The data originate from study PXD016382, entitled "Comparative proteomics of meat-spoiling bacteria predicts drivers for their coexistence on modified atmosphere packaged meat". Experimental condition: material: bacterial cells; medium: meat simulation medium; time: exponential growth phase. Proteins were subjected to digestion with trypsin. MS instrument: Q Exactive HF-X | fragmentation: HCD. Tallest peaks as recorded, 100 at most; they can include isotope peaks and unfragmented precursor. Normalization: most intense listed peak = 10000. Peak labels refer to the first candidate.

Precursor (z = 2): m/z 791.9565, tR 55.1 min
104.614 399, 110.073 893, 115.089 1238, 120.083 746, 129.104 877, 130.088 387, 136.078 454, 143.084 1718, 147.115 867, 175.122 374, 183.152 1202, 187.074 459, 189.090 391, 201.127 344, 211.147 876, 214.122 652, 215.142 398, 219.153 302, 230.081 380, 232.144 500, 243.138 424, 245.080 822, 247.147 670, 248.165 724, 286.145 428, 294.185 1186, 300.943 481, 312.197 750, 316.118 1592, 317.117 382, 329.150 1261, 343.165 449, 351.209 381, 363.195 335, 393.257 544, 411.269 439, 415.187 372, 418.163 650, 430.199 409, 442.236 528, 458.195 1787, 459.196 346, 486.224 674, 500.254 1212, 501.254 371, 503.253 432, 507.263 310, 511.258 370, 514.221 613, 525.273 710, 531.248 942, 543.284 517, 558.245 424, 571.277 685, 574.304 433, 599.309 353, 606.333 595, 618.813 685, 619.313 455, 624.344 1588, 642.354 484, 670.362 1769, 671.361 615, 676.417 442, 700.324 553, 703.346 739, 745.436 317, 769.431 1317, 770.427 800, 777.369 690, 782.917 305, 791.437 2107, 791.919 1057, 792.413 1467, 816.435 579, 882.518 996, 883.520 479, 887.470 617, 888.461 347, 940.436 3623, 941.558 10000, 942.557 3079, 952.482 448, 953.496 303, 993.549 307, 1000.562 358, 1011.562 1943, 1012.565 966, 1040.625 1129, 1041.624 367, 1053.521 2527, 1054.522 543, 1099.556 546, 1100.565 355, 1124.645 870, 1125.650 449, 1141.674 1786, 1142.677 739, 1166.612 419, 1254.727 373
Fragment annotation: 175.122 y1 +R, 232.144 y2 +G, 745.436 y7, 941.558 y9 +PV, 1040.625 y10 +V, 1141.674 y11 +T, 676.417 y13²⁺ +PI, 329.150 b4, 442.236 b5 +I, 543.284 b6 +T, 642.354 b7 +V, 1124.645 y11-NH3, 525.273 b6-H2O, 624.344 b7-H2O, 286.145 internal VGE, 294.185 internal PIT-H2O, 312.197 internal PIT, 411.269 internal PITV, 942.557 y9 iso1, 1041.624 y10 iso1, 1125.650 y11-NH3 iso1, 1142.677 y11 iso1
Peptide call: SGSPITVPVGEITLGR [probable, 90%]
Modified residues: none; Elemental formula: C69H119N19O23; Monoisotopic mass: 1581.8726 Da; Intensity explained: 32%; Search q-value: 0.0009; Organism: Brochothrix thermosphacta; Cleavage: one end was not made by the enzyme